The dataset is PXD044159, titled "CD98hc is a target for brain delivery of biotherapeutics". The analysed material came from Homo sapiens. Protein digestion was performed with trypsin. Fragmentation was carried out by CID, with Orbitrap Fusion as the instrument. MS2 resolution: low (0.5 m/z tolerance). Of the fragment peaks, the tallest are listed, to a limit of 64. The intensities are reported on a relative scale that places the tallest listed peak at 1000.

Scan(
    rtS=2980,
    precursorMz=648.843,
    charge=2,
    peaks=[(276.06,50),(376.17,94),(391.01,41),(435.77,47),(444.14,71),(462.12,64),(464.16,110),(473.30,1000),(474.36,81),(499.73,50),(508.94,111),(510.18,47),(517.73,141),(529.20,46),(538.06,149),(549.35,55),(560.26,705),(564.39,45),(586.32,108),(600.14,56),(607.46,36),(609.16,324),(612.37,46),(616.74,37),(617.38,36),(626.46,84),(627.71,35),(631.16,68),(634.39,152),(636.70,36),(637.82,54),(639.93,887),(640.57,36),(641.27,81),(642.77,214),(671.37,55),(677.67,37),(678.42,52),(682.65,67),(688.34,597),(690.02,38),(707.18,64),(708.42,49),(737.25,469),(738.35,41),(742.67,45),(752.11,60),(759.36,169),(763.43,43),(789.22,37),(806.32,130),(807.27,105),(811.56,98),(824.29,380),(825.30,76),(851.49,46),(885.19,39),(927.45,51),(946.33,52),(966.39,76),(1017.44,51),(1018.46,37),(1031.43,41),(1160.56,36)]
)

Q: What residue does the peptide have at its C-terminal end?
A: That is lysine (K).

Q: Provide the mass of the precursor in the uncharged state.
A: Neutral mass: 1295.671 Da; formula: (m/z − 1.00728) × 2.

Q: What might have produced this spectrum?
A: {"FDFQAQSPK(tmt)": "99%"}

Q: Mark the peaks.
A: 376.17 is y1, 444.14 is y6^2, 473.30 is y2, 474.36 is y2 M+1, 508.94 is y7-H2O^2, 517.73 is y7^2, 538.06 is b4, 560.26 is y3, 609.16 is b5, 639.93 is precursor-H2O^2, 671.37 is y4-NH3, 688.34 is y4, 737.25 is b6, 738.35 is b6 M+1, 759.36 is y5, 806.32 is b7-H2O, 824.29 is b7, 825.30 is b7 M+1, 1017.44 is y7-NH3, 1018.46 is y7-NH3 M+1

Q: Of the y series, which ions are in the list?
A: y1, y2, y3, y4, y5, y6 and y7.

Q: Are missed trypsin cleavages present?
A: No missed cleavages.

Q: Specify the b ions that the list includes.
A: b4, b5, b6 and b7.